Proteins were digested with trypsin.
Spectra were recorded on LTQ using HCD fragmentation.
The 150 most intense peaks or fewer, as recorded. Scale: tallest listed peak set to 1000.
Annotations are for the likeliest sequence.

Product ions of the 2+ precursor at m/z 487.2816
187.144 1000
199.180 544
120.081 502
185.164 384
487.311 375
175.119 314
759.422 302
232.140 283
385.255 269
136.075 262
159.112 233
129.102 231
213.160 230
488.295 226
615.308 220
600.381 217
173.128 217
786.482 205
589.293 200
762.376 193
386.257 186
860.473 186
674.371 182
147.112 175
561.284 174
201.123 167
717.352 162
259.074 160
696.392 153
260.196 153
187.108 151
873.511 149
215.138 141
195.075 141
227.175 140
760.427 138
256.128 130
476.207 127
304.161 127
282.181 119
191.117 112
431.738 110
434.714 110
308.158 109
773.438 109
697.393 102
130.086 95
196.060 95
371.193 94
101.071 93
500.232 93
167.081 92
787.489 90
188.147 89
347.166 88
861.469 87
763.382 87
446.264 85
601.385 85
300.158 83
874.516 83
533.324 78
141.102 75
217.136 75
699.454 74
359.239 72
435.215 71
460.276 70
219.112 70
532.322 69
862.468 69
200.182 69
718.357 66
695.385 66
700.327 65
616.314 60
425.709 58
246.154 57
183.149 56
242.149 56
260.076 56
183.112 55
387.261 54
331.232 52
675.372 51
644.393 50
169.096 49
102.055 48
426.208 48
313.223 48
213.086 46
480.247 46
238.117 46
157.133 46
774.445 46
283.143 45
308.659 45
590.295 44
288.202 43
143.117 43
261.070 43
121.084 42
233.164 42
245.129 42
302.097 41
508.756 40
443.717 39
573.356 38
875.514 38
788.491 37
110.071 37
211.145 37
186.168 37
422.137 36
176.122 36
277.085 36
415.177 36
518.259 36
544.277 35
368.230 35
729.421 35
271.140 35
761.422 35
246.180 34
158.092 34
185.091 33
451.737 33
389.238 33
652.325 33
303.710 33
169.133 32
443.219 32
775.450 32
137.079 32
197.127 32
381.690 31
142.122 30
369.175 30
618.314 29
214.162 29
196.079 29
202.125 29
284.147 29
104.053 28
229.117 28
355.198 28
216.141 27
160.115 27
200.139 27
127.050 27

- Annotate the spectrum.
  y1 +K = 147.112, y2 +I = 260.196, y3 +E = 389.238, y4 +A = 460.276, y5 +I = 573.356, y6 +A = 644.393, y7 +D = 759.422, b2 +TI = 215.138, y1-H2O = 129.102, y1-NH3 = 130.086, b2-H2O = 197.127, a2 = 187.144, E immonium = 102.055, a2+i = 188.147, b2+i = 216.141, y7+i = 760.427

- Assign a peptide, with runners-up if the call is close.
  1) TIDAIAEIK - high

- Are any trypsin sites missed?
  No missed cleavages.